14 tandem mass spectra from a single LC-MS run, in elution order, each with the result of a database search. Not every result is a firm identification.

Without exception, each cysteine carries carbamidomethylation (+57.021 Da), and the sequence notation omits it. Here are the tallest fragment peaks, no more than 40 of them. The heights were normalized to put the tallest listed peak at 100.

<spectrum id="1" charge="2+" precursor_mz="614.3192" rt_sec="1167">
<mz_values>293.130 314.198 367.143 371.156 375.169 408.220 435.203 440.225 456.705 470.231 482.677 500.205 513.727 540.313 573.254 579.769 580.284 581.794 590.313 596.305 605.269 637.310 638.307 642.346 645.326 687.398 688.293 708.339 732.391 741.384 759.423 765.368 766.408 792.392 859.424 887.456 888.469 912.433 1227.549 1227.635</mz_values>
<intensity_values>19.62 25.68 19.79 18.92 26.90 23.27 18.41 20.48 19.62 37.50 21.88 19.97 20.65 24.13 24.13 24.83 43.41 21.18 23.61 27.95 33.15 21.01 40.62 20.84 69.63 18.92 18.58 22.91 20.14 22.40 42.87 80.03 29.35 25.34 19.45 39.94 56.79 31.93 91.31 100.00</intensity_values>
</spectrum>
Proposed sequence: no confident match

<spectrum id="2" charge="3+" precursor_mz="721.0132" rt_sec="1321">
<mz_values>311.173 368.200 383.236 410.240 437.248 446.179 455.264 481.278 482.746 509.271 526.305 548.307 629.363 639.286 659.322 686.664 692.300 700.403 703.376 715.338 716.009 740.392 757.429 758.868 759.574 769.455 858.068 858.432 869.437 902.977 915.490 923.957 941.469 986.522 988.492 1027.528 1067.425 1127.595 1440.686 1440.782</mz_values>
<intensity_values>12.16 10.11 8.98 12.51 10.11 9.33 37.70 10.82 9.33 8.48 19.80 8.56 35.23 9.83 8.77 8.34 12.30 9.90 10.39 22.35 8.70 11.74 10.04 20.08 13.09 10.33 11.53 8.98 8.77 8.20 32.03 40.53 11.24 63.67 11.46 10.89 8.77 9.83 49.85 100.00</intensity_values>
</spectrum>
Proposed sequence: NAEMAKLQEEASARAEQER
Confidence: 0.60
Peak identities:
ion	m/z
y13++	758.87
y15++	858.43
y16++	923.96
y17++	988.49
y17+++	659.32
b4	446.18
precursor-NH3+++	715.34

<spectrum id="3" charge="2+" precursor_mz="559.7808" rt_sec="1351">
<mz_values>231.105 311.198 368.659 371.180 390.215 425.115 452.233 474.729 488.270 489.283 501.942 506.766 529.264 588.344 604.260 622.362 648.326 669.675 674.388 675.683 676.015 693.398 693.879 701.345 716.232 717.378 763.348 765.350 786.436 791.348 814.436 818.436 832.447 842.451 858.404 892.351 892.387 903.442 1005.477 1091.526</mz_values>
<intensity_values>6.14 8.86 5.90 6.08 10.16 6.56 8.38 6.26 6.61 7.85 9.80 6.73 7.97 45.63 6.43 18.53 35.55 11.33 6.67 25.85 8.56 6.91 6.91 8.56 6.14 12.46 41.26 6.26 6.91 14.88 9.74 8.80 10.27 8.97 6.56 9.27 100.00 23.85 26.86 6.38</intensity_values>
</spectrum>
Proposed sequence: LIEDCLAER
Confidence: 0.65
Peak identities:
ion	m/z
y5	648.33
y6	763.35
y7	892.39
y8	1005.48

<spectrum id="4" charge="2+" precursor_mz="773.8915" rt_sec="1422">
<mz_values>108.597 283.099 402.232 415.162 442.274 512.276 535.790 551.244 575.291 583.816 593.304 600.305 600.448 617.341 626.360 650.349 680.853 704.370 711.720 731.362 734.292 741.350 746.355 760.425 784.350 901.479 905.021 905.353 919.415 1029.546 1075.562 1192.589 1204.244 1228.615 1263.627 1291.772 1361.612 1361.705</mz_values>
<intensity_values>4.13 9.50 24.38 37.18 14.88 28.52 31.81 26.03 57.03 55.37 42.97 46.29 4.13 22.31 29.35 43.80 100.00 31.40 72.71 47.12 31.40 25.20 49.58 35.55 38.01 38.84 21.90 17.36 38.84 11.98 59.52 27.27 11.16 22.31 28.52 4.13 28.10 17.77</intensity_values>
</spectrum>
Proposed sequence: SVPAYQAVSSDPAVR
Confidence: 0.90
Peak identities:
ion	m/z
y4	442.27
y7	731.36
y9	901.48
y10	1029.55
y11	1192.59
y12	1263.63
y13++	680.85

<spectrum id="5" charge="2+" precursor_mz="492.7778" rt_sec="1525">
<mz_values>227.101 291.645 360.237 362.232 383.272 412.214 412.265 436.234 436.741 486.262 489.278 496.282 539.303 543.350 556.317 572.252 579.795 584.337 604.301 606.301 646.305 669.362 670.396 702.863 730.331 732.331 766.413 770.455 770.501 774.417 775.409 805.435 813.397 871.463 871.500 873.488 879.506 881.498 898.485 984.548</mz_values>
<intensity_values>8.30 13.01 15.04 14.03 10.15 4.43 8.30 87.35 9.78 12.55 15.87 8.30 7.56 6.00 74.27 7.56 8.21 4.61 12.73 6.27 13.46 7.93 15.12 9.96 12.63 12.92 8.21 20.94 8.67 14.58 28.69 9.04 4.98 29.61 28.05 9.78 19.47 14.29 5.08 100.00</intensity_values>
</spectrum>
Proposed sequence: LPGLDRVGAS
Confidence: 0.85
Peak identities:
ion	m/z
y5	489.28
y6	604.30
y8	774.42
y9	871.46
y9++	436.23
b5	496.28
b9	879.51
precursor	984.55

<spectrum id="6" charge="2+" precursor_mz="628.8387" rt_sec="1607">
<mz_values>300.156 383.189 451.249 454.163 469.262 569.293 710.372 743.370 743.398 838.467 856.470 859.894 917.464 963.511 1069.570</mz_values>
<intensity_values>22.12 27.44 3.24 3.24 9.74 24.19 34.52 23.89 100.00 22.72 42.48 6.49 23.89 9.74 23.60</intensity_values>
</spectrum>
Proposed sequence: VAETLPADALEK
Confidence: 0.80
Peak identities:
ion	m/z
y7	743.40
y8	856.47
b3	300.16
y8-H2O	838.47
b4-H2O	383.19
b10-H2O	963.51

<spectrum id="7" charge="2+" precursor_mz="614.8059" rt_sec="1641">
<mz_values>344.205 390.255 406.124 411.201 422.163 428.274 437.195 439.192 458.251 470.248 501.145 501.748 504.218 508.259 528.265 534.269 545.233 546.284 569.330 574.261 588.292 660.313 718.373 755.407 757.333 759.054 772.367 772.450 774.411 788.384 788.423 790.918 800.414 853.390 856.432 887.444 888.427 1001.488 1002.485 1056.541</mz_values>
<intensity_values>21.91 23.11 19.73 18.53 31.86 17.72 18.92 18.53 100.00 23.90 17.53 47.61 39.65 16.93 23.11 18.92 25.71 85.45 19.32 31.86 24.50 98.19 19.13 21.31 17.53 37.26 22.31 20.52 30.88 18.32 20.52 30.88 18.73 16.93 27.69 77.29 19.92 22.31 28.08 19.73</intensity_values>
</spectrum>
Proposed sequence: GAVNNLDSPWR
Confidence: 0.75
Peak identities:
ion	m/z
y3	458.25
y5	660.31
y7	887.44
y8	1001.49
y4-NH3	528.27
b5-NH3	439.19
y8 isotope	1002.49

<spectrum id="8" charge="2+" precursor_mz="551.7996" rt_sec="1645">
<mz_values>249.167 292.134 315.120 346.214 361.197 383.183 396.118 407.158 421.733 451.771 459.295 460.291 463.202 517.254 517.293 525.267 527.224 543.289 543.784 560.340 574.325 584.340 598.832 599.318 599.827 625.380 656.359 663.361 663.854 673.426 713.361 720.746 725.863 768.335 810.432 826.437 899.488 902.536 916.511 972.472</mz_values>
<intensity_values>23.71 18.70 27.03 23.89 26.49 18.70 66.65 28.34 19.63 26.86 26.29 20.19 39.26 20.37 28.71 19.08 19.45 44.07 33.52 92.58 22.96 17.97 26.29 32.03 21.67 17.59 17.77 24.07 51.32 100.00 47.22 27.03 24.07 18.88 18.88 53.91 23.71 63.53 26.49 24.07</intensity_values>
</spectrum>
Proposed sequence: WNELTIQAK
Confidence: 0.85
Peak identities:
ion	m/z
y3	346.21
y4	459.30
y5	560.34
y6	673.43
y8	916.51
y8-NH3	899.49
precursor-NH3++	543.29

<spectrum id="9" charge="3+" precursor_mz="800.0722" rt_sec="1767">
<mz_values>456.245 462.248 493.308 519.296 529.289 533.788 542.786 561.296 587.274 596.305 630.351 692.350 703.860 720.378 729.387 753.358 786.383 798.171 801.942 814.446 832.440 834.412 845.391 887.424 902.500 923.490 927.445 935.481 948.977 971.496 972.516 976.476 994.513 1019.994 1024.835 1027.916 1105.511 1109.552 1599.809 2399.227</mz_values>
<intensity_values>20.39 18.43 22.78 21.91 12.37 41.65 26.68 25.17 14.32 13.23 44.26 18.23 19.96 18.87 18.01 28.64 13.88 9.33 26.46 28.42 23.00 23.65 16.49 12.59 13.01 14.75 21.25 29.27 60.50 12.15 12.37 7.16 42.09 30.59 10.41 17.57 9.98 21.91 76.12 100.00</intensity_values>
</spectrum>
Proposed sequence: no reliable match

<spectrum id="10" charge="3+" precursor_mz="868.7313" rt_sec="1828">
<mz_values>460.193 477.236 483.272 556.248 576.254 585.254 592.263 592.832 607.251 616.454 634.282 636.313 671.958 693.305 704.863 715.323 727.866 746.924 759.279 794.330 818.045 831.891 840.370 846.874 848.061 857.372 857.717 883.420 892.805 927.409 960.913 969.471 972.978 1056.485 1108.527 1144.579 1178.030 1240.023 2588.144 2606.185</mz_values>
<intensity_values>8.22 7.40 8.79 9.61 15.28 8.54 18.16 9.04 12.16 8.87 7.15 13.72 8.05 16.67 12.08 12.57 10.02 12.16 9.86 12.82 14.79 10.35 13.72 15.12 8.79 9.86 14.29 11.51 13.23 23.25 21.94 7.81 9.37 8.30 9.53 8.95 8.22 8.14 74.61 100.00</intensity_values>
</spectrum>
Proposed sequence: none found

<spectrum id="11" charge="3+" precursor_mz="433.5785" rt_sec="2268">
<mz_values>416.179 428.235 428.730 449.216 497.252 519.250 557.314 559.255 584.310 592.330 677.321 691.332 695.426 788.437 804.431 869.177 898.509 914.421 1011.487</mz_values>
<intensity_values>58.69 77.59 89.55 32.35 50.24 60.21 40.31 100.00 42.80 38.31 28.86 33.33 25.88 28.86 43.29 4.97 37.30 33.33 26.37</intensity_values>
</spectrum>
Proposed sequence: unidentified

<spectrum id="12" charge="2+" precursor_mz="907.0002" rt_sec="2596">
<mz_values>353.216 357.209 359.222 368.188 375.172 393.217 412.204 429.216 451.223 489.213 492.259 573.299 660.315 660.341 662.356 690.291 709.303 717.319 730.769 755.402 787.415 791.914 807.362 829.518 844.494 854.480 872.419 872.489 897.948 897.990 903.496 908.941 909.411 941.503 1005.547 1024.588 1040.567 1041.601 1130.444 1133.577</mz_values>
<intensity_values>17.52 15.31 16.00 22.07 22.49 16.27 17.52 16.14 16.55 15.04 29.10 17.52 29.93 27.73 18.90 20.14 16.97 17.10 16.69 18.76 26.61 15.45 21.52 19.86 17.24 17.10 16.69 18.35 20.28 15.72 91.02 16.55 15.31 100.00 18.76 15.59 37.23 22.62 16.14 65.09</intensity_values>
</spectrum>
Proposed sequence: IVSGPATFVPGPLESVSR
Confidence: 0.60
Peak identities:
ion	m/z
y9	941.50
y10	1040.57
b4	357.21
b9	872.49
y16-H2O++	791.91
b8-H2O	755.40
b9-H2O	854.48
a9	844.49
precursor-H2O++	897.99

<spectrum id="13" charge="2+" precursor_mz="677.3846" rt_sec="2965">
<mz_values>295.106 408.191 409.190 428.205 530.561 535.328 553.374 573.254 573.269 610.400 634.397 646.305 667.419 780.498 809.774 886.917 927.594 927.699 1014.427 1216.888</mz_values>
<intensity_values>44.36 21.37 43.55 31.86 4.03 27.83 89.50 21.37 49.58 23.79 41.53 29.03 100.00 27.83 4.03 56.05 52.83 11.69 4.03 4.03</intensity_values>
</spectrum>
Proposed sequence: no reliable match

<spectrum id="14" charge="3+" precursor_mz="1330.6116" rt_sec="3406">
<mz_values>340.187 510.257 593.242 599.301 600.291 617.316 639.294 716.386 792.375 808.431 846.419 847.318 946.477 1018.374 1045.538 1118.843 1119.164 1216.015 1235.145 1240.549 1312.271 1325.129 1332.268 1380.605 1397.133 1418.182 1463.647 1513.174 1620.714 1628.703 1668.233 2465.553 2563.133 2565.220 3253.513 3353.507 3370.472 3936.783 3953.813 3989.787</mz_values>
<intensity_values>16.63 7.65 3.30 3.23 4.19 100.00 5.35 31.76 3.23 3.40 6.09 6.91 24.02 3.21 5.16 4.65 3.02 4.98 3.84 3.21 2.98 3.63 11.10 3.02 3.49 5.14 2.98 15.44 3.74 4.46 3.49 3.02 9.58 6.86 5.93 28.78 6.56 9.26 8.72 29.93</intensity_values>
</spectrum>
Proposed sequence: no confident match

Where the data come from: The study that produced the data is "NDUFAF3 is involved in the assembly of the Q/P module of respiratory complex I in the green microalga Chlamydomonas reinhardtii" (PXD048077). The analysed material came from Chlamydomonas reinhardtii. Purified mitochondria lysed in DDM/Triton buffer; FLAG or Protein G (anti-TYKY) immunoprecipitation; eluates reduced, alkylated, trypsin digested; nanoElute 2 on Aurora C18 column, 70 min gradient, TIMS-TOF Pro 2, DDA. Sample conditions: material: purified mitochondria; extract: immunoprecipitation eluate. The peptides result from digestion with trypsin. MS used: Q Exactive.